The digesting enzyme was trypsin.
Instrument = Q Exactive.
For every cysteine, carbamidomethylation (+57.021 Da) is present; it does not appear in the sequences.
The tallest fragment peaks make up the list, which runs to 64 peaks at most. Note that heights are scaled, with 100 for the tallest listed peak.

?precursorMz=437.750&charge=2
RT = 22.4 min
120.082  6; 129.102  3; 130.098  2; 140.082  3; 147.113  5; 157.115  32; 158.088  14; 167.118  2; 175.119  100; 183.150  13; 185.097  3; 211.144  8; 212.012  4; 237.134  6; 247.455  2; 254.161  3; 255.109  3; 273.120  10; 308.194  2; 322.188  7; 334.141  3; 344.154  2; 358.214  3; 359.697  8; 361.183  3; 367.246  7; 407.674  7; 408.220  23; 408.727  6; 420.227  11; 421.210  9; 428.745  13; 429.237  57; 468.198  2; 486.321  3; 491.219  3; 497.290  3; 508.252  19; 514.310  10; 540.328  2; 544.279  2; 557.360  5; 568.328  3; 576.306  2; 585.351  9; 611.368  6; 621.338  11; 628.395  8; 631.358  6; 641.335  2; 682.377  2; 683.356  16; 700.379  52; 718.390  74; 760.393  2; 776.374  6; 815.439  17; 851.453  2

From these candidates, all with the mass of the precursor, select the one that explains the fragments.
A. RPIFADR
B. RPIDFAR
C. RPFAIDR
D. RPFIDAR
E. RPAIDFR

RPIFADR, choice A.

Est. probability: 99%
Explained peaks: imm(F) 120.082 | y1 175.119 | internal PI-CO 183.150 | internal PI 211.144 | b2-NH3 237.134 | b2 254.161 | y2-NH3 273.120 | internal FAD 334.141 | y3-NH3 344.154 | internal PIF 358.214 | y6++ 359.697 | y3 361.183 | b3 367.246 | prec-H2O++ 428.745 | prec-NH3++ 429.237 | a4 486.321 | b4-NH3 497.290 | y4 508.252 | b4 514.310 | internal PIFAD 544.279 | a5 557.360 | b5-NH3 568.328 | b5 585.351 | y5 621.338 | b6-NH3 683.356 | b6 700.379 | y6 718.390